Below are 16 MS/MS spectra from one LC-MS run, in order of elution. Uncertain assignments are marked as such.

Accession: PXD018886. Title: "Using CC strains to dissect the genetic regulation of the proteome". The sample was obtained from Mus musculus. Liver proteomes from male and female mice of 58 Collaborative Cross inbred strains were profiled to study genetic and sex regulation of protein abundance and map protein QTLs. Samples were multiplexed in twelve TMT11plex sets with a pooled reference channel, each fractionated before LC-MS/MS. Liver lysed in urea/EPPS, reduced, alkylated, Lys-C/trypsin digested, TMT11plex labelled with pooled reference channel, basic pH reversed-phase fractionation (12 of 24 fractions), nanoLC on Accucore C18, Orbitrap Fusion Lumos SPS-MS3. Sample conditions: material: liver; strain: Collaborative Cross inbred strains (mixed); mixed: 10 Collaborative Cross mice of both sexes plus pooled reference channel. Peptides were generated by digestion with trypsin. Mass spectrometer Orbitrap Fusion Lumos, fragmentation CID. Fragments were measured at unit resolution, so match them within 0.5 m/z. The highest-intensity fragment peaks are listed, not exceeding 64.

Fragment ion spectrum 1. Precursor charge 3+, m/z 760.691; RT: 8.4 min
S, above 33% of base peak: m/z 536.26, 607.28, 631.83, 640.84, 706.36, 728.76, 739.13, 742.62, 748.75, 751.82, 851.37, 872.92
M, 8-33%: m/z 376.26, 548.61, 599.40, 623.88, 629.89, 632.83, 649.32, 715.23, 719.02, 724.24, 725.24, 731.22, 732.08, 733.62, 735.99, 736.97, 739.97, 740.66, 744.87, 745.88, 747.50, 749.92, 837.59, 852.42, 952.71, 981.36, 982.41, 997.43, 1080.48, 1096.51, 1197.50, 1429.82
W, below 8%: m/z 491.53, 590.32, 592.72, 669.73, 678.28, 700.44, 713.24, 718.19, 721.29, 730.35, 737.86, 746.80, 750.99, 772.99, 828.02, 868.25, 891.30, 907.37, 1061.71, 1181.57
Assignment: [+229.1629]-AAM[+15.9949]EGYEVTTMDEAC[+57.0215]K[+229.1629] (confidence 0.99)
Fragment annotation: {"536.26": "y2", "706.36": "b11-H2O++", "872.92": "b14++", "851.37": "y5", "607.28": "y3", "640.84": "b10-H2O++", "376.26": "y1", "837.59": "b13++", "1096.51": "b8", "715.23": "b11++", "952.71": "b15++", "548.61": "b8++", "599.40": "b9++", "982.41": "y6", "1197.50": "b9", "997.43": "b7", "981.36": "y15-H2O++", "852.42": "y5 iso1", "868.25": "b6", "772.99": "b12++", "592.72": "y8++"}

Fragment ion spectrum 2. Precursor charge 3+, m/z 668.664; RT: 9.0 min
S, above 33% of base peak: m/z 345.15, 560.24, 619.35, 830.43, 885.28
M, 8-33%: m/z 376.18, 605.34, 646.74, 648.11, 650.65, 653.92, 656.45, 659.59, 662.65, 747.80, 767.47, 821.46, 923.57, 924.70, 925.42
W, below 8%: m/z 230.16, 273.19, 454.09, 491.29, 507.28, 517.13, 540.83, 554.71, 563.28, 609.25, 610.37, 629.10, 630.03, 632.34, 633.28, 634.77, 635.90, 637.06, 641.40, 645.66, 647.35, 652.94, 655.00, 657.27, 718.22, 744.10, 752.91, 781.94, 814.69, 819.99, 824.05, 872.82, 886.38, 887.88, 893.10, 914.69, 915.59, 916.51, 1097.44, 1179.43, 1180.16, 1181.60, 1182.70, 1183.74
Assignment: [+229.1629]-DPSQIDSNEPYMK[+229.1629] plus a sodium ion in place of a proton (+21.982 Da), site not determined (confidence 0.90)
Fragment annotation: {"830.43": "y12++", "560.24": "y7++", "885.28": "b6", "345.15": "b1", "619.35": "b9++", "767.47": "y4", "662.65": "precursor-H2O+++", "821.46": "y12-H2O++", "376.18": "y1", "886.38": "b6 iso1", "781.94": "y11++", "507.28": "y2"}

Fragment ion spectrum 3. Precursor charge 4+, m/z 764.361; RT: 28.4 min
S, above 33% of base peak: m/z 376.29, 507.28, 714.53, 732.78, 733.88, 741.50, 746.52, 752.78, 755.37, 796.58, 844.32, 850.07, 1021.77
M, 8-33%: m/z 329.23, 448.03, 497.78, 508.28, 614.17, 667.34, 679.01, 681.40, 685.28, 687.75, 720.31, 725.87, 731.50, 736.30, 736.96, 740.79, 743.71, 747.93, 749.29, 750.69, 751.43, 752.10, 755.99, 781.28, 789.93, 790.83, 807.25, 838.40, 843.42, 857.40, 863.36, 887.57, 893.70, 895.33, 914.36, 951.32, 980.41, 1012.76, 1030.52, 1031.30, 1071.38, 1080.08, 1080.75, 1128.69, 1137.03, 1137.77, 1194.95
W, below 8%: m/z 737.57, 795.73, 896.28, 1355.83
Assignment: [+229.1629]-DQVTTLDVHVC[+57.0215]DC[+57.0215]EGTVNNC[+57.0215]MK[+229.1629] isolated at M+1 (confidence 0.99)
Fragment annotation: {"507.28": "y2", "376.29": "y1", "667.34": "y3", "1030.52": "b16++", "1080.08": "b17++", "749.29": "b11++", "807.25": "b12++", "895.33": "y5", "980.41": "b15++", "887.57": "b6", "781.28": "y4", "508.28": "y2 iso1", "497.78": "y6++", "1137.03": "b18++", "951.32": "b14++", "896.28": "y5 iso1"}

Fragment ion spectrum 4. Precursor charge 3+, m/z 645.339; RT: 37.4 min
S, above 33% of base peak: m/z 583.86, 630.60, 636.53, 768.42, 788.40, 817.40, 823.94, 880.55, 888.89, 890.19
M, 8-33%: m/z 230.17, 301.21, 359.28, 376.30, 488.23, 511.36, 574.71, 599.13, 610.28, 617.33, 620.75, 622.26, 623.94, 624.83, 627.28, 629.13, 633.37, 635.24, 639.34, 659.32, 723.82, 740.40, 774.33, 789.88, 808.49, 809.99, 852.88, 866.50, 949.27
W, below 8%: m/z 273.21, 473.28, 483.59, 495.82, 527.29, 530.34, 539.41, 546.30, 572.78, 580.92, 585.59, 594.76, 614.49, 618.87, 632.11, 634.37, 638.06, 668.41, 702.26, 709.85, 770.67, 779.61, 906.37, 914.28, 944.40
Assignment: [+229.1629]-APLQELSPTEEEALR + a sodium ion in place of a proton (+21.982 Da) (site open) (confidence 0.90)
Fragment annotation: {"583.86": "y10++ or b9++", "880.55": "b14++", "768.42": "b5 or y6", "788.40": "b12++", "817.40": "y14++", "823.94": "b13++", "617.33": "y5", "723.82": "b11++", "659.32": "b10++", "359.28": "y3", "488.23": "y4", "301.21": "b1", "511.36": "b3", "808.49": "y14-H2O++", "740.40": "a5", "273.21": "a1", "527.29": "y9++"}

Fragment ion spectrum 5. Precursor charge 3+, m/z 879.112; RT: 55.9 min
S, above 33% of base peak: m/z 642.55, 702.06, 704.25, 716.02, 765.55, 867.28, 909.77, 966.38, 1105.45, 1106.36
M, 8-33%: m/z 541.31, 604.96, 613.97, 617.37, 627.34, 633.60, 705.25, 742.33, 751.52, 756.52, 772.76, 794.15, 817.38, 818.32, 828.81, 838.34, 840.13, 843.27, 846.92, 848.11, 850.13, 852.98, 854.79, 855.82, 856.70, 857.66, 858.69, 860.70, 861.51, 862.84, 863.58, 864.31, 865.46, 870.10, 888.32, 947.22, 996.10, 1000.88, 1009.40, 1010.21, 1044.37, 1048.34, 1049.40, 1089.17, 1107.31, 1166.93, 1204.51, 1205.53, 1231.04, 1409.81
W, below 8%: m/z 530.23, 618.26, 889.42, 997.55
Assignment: [+229.1629]-FLHDPSATQGFVGC[+57.0215]ALSSNIQR isolated at M+1 (confidence 0.25); or [+229.1629]-FLHDPSATQ[+0.9840]GFVGC[+57.0215]ALSSNIQR (confidence 0.10); or [+229.1629]-FLHDPSATQGFVGC[+57.0215]ALSSN[+0.9840]IQR (confidence 0.05); or [+229.1629]-FLHDPSATQGFVGC[+57.0215]ALSSNIQ[+0.9840]R (confidence 0.05)
Fragment annotation (first sequence): {"765.55": "b12++", "716.02": "b11++", "966.38": "b16++", "1105.45": "y10", "704.25": "y6", "642.55": "b10++", "909.77": "b15++", "1106.36": "y10 iso1", "794.15": "b13++", "742.33": "b4", "1231.04": "b21++", "1204.51": "y11", "613.97": "b9++", "617.37": "y5", "817.38": "y7", "1205.53": "y11 iso1", "705.25": "y6 iso1", "1048.34": "y9", "888.32": "y8", "1009.40": "b17++", "947.22": "y18++", "756.52": "b12-H2O++", "1049.40": "y9 iso1", "818.32": "y7 iso1", "854.79": "y16++", "627.34": "b3", "530.23": "y4", "618.26": "y5 iso1", "997.55": "b7"}

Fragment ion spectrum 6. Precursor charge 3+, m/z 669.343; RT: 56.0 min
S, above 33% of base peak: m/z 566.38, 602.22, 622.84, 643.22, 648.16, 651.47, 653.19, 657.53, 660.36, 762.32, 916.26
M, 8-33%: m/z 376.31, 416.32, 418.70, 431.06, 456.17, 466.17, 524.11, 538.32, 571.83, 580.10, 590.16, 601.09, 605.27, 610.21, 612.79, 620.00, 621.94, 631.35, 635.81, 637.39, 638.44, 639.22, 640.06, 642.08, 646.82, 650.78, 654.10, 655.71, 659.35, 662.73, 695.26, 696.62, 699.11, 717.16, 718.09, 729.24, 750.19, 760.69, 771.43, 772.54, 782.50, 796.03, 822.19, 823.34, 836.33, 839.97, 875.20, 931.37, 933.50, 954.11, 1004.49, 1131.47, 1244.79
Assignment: [+229.1629]-ATGLAQC[+57.0215]AELC[+57.0215]WQLR (confidence 0.90)
Fragment annotation: {"622.84": "b10++", "916.26": "b14++", "566.38": "b9++", "643.22": "b5", "602.22": "y4", "762.32": "y5", "416.32": "y3", "771.43": "b6", "931.37": "b7", "875.20": "y6", "796.03": "b12++", "1004.49": "y7", "466.17": "b7++", "538.32": "y8++", "1131.47": "b9"}

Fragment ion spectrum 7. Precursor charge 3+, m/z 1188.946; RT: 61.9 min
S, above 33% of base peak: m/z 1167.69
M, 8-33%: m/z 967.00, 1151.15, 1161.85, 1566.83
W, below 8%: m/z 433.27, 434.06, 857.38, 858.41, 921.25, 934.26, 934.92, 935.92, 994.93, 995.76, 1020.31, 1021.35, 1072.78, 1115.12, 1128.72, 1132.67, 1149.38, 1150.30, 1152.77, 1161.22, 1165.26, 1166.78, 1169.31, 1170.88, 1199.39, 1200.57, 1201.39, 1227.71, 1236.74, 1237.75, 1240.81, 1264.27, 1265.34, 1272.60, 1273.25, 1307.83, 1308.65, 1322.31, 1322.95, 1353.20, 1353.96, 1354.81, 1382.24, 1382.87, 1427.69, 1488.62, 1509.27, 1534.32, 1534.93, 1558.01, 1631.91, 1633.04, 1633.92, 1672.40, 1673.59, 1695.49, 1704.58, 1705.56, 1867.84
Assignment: [+229.1629]-GTHM[+15.9949]ENAYDFYK[+229.1629]PNLASEYPLVDGK[+229.1629] isolated at M+2 (confidence 0.80); or [+229.1629]-GTHM[+15.9949]EN[+0.9840]AYDFYK[+229.1629]PNLASEYPLVDGK[+229.1629] isolated at M+1 (confidence 0.10)
A deamidated peptide is hard to tell from a heavier isotope of the unmodified one.
Fragment annotation (first sequence): {"1534.93": "y12", "433.27": "y2", "857.38": "y6", "1631.91": "y13", "1150.30": "y16++", "858.41": "y6 iso1"}

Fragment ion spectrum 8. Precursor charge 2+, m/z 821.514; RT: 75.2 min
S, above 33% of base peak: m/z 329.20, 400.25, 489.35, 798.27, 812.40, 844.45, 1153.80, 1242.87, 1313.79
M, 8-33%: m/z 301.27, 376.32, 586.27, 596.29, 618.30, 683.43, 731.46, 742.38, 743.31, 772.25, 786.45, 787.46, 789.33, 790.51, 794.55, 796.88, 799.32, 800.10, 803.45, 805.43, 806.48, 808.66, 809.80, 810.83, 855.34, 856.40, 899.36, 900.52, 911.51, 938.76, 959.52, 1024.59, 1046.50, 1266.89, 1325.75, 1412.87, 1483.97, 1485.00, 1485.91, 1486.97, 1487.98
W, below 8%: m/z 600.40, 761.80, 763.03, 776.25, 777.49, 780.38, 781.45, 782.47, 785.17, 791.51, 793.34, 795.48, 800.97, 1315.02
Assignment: [+229.1629]-VAPVSDIIEIK[+229.1629] (confidence 0.99)
Fragment annotation: {"1242.87": "y9", "798.27": "b6", "812.40": "precursor-H2O++", "400.25": "b2", "1313.79": "y10", "1153.80": "b9", "844.45": "y5", "329.20": "b1", "489.35": "y2", "376.32": "y1", "618.30": "y3", "1266.89": "b10", "731.46": "y4", "1024.59": "b8", "911.51": "b7", "1046.50": "y7", "799.32": "b6 iso1", "301.27": "a1", "959.52": "y6", "596.29": "b4", "683.43": "b5", "600.40": "y3-H2O", "781.45": "b6-NH3", "780.38": "b6-H2O"}

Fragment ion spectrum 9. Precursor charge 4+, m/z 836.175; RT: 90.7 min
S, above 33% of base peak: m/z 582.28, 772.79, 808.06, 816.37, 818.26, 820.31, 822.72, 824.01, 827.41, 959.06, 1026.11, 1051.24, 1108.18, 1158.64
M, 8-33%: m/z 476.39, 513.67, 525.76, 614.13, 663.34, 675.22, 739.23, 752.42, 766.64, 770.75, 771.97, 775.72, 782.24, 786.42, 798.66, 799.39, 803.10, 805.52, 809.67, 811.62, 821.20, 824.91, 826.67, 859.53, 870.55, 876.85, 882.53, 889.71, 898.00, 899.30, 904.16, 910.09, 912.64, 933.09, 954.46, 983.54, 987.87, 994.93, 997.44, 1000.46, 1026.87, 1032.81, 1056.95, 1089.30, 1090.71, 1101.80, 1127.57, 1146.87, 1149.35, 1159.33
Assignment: [+229.1629]-VHPDLC[+57.0215]VIWVDAHTDINTPLTTSSGNLH (confidence 0.99)
Fragment annotation: {"772.79": "b18+++", "1158.64": "b18++", "1108.18": "b17++", "582.28": "b8++", "816.37": "y8", "818.26": "b12++", "1051.24": "b16++", "525.76": "b7++", "614.13": "y6", "1127.57": "y11", "476.39": "b6++", "1146.87": "y21++"}

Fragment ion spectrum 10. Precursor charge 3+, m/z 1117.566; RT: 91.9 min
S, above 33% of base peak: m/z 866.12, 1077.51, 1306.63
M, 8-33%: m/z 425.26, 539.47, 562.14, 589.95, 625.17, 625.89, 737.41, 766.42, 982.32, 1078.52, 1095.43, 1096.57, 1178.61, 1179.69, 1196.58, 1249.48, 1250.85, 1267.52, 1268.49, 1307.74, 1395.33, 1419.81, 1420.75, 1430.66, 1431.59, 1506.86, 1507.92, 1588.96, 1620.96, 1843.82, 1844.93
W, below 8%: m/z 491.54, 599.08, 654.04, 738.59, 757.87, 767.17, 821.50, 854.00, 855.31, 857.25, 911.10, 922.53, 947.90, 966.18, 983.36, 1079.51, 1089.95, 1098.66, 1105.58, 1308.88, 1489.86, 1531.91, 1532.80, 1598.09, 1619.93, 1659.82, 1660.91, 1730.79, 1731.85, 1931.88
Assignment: [+229.1629]-C[+57.0215]GDYEGALTAYTQALSLGATPQDQAILHR isolated at M+1 (confidence 0.98)
Fragment annotation: {"866.12": "b14++", "1077.51": "y9", "1306.63": "y12", "1307.74": "y12 iso1", "1078.52": "y9 iso1", "1178.61": "y10", "737.41": "y6", "589.95": "y10++", "1095.43": "b8", "1430.66": "b11", "1267.52": "b10", "1196.58": "b9", "1506.86": "y14", "1431.59": "b11 iso1", "982.32": "b7", "1268.49": "b10 iso1", "1179.69": "y10 iso1", "539.47": "y9++", "1844.93": "b15 iso1", "1419.81": "y13", "425.26": "y3", "562.14": "b3", "1420.75": "y13 iso1", "766.42": "b12++", "1843.82": "b15", "983.36": "b7 iso1", "966.18": "b16++", "738.59": "y6 iso1", "1619.93": "y15", "1659.82": "b13", "1731.85": "b14 iso1", "1660.91": "b13 iso1", "922.53": "b15++", "654.04": "y12++", "1730.79": "b14"}

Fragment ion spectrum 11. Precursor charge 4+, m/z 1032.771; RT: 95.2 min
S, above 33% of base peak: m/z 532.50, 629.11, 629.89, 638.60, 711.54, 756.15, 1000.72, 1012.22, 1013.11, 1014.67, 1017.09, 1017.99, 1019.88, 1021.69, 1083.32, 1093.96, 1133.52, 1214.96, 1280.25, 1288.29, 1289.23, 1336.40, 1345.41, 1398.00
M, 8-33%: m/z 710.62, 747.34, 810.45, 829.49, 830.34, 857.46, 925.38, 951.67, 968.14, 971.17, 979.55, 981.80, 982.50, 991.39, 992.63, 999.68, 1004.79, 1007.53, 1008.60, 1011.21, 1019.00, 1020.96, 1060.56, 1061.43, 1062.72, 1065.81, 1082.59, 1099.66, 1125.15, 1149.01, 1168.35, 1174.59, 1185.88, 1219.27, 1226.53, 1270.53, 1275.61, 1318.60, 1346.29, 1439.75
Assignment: [+229.1629]-LDSTGELDNTYIFYTSDNGYHTGQFSLPIDK[+229.1629]R isolated at M+2 (confidence 0.85)
Fragment annotation: {"1133.52": "y18++", "1214.96": "y19++", "1398.00": "b23++", "1288.29": "y20++", "1083.32": "b17++", "532.50": "y2", "1275.61": "b10", "1318.60": "b21++", "1082.59": "y17++", "1060.56": "b8", "857.46": "y5", "810.45": "y19+++", "1174.59": "b9", "1061.43": "b8 iso1"}

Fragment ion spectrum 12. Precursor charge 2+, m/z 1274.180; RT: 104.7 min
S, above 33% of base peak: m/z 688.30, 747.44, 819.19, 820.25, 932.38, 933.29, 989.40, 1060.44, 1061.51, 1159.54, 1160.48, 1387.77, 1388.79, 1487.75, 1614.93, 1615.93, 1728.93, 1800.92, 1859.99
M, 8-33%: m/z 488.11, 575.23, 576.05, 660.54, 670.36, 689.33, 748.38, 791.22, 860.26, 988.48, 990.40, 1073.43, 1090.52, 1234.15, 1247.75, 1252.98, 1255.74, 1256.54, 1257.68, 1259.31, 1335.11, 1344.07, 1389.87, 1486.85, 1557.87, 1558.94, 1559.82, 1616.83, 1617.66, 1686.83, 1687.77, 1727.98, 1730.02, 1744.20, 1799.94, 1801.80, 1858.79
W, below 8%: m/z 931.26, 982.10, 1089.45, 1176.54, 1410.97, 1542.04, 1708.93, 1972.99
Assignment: [+229.1629]-EESLMLGAVNPSTGALPFQSLR isolated at M+1 (confidence 0.98)
Fragment annotation: {"1615.93": "b14", "819.19": "b5", "747.44": "y6", "1060.44": "b8", "1159.54": "b9", "1387.77": "y13", "1614.93": "y16", "1160.48": "b9 iso1", "820.25": "b5 iso1", "989.40": "b7", "688.30": "b4", "932.38": "b6", "1061.51": "b8 iso1", "1558.94": "b13", "575.23": "b3", "748.38": "y6 iso1", "990.40": "b7 iso1", "1256.54": "b10-NH3", "1799.94": "b16", "1727.98": "y17", "689.33": "b4 iso1", "1486.85": "y14", "1557.87": "y15", "988.48": "y9", "488.11": "b2", "1255.74": "b10-H2O or y12-H2O", "860.26": "y7", "791.22": "a5", "1257.68": "b10-NH3 iso1", "1616.83": "b14 iso1", "1686.83": "b15", "1559.82": "b13 iso1", "1858.79": "y18", "670.36": "b4-H2O", "576.05": "b3 iso1", "931.26": "y8", "1176.54": "y11", "1089.45": "y10"}

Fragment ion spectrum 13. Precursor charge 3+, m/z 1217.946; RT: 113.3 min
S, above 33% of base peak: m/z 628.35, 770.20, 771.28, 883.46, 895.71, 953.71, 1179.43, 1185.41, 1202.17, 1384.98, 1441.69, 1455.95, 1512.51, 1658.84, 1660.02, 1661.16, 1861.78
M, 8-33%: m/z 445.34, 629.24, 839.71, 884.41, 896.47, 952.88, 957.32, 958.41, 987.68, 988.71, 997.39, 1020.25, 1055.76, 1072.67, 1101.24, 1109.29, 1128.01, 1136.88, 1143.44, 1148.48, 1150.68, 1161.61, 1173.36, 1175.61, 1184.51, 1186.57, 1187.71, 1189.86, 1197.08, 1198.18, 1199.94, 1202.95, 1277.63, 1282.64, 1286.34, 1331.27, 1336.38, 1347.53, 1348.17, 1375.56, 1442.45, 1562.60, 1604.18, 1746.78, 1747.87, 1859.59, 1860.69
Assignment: [+229.1629]-SQPIDIPGFPVC[+57.0215]HLN[+0.9840]SPGTTTEDSELPGWLR isolated at M+1 (confidence 0.50); or [+229.1629]-SQPIDIPGFPVC[+57.0215]HLNSPGTTTEDSELPGWLR isolated at M+2 (confidence 0.40)
A deamidated peptide is hard to tell from a heavier isotope of the unmodified one.
Fragment annotation (first sequence): {"770.20": "b5", "1384.98": "y25++", "883.46": "b6", "1441.69": "y26++", "771.28": "b5 iso1", "1185.41": "y21++", "1512.51": "b26++", "1658.84": "y15", "953.71": "b15++", "628.35": "y5", "1455.95": "b25++", "1184.51": "b9", "957.32": "y8", "1072.67": "y9", "1347.53": "b23++", "1604.18": "y29++", "884.41": "b6 iso1", "987.68": "y18++", "958.41": "y8 iso1", "1375.56": "y25-H2O++", "1055.76": "y19++", "445.34": "b2", "839.71": "b13++", "1336.38": "y24++", "997.39": "b16++"}

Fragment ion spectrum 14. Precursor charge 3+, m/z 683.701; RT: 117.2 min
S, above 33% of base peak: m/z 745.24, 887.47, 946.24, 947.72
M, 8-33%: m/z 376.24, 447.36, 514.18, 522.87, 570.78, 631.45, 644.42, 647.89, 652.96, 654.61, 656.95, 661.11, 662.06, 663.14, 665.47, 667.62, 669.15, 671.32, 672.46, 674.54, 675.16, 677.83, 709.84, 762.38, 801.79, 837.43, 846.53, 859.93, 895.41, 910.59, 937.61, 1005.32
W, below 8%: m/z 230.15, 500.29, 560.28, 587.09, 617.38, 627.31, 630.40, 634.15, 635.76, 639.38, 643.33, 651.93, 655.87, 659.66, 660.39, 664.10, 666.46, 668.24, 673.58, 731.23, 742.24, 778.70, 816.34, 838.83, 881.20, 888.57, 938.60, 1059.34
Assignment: [+229.1629]-TSMNVNEIFMAIAK[+229.1629] plus a sodium ion in place of a proton (+21.982 Da), site not determined (confidence 0.90)
Fragment annotation: {"745.24": "b11++", "644.42": "y9++ or b9++", "801.79": "b12++", "376.24": "y1", "663.14": "b4", "447.36": "y2", "677.83": "precursor-H2O+++", "709.84": "b10++", "837.43": "b13++", "859.93": "y13++", "631.45": "y4", "514.18": "b7++", "762.38": "y5 or b5", "570.78": "b8++", "560.28": "y3", "816.34": "y12++", "664.10": "b4 iso1"}

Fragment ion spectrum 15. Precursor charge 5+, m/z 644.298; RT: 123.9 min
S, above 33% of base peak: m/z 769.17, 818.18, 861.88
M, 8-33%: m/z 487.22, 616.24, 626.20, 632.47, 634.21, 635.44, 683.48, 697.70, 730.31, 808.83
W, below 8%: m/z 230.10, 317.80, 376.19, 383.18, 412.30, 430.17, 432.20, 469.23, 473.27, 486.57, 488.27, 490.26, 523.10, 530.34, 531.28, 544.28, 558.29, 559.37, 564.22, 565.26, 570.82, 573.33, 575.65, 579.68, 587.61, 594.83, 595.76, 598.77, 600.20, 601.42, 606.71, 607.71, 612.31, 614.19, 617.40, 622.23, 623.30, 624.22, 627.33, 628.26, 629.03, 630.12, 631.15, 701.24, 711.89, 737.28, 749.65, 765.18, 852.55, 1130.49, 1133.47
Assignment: [+229.1629]-DGHQSSHGDIFSHFFGDFGFMFGGTPR isolated at M+1 (confidence 0.90)
Fragment annotation: {"818.18": "b13++ or b20+++", "861.88": "b21+++", "769.17": "b19+++", "487.22": "y5", "634.21": "y6", "632.47": "b10++", "808.83": "b13-H2O++", "616.24": "y6-H2O or y11++", "430.17": "y4", "488.27": "y5 iso1", "737.28": "b5-NH3", "469.23": "y5-H2O", "765.18": "y7"}

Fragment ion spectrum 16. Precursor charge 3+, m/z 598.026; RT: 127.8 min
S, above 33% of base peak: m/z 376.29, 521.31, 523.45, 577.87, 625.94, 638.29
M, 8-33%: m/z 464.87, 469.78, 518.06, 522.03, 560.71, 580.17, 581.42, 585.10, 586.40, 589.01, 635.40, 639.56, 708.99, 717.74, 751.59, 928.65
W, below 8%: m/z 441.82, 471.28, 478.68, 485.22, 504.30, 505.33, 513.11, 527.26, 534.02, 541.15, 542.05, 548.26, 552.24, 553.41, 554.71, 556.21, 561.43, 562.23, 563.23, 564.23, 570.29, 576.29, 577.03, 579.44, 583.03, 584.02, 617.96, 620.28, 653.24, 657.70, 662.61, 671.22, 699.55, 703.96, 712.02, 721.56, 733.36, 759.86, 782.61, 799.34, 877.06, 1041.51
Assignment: [+229.1629]-IQSLQELLDFK[+229.1629] (confidence 0.99)
Fragment annotation: {"577.87": "b8++", "521.31": "b7++", "638.29": "y3", "523.45": "y2", "376.29": "y1", "635.40": "b9++", "708.99": "b10++", "464.87": "b6++", "751.59": "y4", "928.65": "b6", "561.43": "y7++", "617.96": "y8++"}